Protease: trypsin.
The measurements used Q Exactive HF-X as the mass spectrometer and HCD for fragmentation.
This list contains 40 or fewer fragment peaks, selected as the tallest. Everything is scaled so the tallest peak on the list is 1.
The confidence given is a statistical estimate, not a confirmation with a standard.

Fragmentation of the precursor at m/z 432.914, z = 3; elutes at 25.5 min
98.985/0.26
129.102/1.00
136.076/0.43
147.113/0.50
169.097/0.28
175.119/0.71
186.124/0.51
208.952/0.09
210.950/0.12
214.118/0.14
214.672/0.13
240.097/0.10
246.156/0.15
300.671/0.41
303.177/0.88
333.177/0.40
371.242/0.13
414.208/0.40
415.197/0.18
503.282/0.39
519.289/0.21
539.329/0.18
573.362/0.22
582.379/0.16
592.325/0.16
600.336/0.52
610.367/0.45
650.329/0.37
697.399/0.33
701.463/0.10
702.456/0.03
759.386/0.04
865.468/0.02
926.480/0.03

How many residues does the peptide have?
The peptide has 13 residues.

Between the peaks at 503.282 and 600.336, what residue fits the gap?
Subtraction gives 97.054, which matches the residue mass of proline (P) (97.053).

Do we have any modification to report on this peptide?
No reportable modification.

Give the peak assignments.
147.113 y1, 333.177 y3, 503.282 y5, 600.336 y6, 300.671 y6++, 592.325 y12++, 371.242 b3, 186.124 b3++, 539.329 b5, 610.367 b6, 697.399 b7, 129.102 y1-H2O

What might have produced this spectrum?
LTRPAASPAVGEK
ID confidence: 0.99

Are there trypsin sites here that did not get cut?
No.

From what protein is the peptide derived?
CLK4-associating serine/arginine rich protein (Clasrp, Q8CFC7), residues 535 to 547.